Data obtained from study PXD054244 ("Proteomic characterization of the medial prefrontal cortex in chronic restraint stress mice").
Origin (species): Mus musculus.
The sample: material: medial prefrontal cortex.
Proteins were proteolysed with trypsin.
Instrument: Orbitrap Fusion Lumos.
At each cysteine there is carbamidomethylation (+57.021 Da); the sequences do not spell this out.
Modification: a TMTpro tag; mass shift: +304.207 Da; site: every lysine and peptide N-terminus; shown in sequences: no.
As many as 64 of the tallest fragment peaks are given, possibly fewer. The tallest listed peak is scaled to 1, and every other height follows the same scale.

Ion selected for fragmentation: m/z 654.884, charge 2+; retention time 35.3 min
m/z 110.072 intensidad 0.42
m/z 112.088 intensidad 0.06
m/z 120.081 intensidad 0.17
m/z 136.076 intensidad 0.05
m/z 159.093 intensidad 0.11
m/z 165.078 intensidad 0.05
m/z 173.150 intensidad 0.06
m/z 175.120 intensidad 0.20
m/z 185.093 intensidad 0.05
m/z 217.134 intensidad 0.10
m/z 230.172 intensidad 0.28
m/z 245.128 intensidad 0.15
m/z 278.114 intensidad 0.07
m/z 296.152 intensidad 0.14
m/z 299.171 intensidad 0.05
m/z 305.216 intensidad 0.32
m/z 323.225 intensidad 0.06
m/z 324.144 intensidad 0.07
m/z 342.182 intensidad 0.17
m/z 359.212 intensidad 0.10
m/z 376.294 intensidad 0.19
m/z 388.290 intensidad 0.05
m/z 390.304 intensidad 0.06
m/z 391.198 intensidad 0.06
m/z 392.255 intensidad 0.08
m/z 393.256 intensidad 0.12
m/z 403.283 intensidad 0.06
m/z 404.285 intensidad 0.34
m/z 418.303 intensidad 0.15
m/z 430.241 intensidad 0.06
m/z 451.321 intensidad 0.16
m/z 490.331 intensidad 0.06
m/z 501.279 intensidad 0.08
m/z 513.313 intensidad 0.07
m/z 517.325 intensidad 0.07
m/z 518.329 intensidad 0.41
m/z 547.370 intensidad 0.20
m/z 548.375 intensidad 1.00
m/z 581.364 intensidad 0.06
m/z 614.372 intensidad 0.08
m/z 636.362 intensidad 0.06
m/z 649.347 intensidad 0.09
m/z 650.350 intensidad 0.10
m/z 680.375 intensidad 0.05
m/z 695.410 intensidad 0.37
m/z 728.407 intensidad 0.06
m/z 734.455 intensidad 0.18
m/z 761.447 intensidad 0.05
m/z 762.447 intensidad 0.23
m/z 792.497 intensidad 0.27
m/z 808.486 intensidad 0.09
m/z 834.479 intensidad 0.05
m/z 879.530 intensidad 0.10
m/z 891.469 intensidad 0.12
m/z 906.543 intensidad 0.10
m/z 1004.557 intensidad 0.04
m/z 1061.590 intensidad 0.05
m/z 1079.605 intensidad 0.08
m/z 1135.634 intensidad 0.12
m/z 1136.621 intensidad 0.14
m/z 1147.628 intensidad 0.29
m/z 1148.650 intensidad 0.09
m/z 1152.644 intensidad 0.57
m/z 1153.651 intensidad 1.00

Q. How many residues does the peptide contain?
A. 9 residues long.

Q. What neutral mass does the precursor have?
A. 1307.753 Da; that is (m/z − 1.00728) times 2.

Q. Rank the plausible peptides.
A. LYNIAAPSR
Match confidence: 99%

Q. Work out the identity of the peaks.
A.
112.088  immonium R-NH3
136.076  immonium Y
175.120  y1
245.128  y2-NH3
299.171  y6-NH3²⁺
305.216  intact tag
342.182  y3-NH3
390.304  a1
418.303  b1
430.241  y4
501.279  y5
581.364  b2
695.410  b3
728.407  y7
808.486  b4
879.530  b5
891.469  y8